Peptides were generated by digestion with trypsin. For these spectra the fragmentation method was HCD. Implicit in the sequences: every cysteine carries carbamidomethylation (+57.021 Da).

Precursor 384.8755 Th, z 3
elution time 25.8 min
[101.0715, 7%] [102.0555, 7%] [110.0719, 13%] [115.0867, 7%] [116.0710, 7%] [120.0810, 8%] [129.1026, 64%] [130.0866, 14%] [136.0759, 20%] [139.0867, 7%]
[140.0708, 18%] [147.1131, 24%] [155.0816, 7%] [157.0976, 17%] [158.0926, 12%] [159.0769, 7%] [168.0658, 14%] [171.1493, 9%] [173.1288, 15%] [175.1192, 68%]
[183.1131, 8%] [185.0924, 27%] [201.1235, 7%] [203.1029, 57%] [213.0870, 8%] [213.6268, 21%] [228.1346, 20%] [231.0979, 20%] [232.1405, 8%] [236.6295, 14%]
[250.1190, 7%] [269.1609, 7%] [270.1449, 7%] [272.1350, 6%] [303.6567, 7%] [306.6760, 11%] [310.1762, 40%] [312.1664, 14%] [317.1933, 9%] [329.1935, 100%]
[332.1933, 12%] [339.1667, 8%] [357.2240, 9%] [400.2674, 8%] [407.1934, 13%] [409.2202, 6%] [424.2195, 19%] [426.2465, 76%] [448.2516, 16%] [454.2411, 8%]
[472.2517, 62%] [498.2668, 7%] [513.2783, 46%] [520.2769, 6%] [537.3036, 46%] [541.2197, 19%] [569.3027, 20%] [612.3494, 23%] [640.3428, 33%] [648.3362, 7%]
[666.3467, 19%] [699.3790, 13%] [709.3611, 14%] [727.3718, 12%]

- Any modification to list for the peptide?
  The answer is no.

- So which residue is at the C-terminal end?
  Arginine, i.e. R.

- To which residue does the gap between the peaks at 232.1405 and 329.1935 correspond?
  The observed gap, 97.0530, agrees with the residue mass of proline (P), 97.0528.

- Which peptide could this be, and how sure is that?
  SLRDPASPPGR
Probability: 99%

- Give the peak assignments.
  175.1192 -> y1 | 232.1405 -> y2 | 329.1935 -> y3 | 426.2465 -> y4 | 213.6268 -> y4++ | 513.2783 -> y5 | 201.1235 -> b2 | 357.2240 -> b3 | 472.2517 -> b4 | 236.6295 -> b4++ | 569.3027 -> b5 | 640.3428 -> b6 | 727.3718 -> b7 | 158.0926 -> y1-NH3 | 312.1664 -> y3-NH3 | 409.2202 -> y4-NH3 | 183.1131 -> b2-H2O | 454.2411 -> b4-H2O | 709.3611 -> b7-H2O | 173.1288 -> a2 | 612.3494 -> a6 | 699.3790 -> a7 | 155.0816 -> int. PG | 157.0976 -> int. SP-CO | 159.0769 -> int. AS | 185.0924 -> int. SP | 213.0870 -> int. DP | 272.1350 -> int. RD | 339.1667 -> int. SPPG

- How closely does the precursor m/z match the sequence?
  Calculated m/z 384.8755 implies an error of 0.0 ppm.

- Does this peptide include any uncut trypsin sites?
  1 left uncut: after R3.

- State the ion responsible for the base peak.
  The ion y3 accounts for m/z 329.1935: the last 3 residues (PGR), charge 1+.